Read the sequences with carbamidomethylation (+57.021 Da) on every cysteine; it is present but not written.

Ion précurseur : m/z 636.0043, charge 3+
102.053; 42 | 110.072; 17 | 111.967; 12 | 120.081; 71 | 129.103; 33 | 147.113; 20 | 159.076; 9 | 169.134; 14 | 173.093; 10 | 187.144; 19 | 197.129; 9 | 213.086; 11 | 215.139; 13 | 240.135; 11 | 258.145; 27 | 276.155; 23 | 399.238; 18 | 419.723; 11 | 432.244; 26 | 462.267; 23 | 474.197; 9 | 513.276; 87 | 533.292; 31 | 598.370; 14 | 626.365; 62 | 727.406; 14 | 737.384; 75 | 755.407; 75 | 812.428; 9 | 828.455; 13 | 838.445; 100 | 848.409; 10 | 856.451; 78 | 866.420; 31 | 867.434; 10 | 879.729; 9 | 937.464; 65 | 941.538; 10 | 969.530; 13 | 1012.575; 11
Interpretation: RLENLETLAEGFTGVEK (confident)
Modified residues: none
Formula: C83H136N22O29
Precursor error: +3.5 ppm
Share of listed intensity explained: 84%
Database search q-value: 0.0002
From protein: Ribonuclease Y (rny, S6A3K1)
Order taken from the database: R1-E3, G11-F12, G14-V15
Assignments: 838.445 (b7-H2O) | 513.276 (b4) | 856.451 (b7) | 755.407 (b6) | 737.384 (y7) | 120.081 (immonium F) | 937.464 (y9) | 626.365 (b5) | 129.103 (y1-H2O) | 866.420 (y8) | 533.292 (y5) | 258.145 (y2-H2O) | 432.244 (y4) | 276.155 (y2) | 147.113 (y1) | 187.144 (internal TL-CO) | 399.238 (b3) | 598.370 (a5) | 727.406 (a6) | 828.455 (a7) | 969.530 (b8) | 215.139 (internal TL) | 419.723 (b7-H2O++) | 941.538 (a8) | 848.409 (y8-H2O) | 197.129 (internal TL-H2O) | 159.076 (internal TG)

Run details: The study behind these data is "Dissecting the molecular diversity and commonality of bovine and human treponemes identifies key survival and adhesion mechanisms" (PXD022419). The sample: organism: Treponema pedis; material: cell pellet. Protease for the digest: trypsin. Instrument | Q Exactive.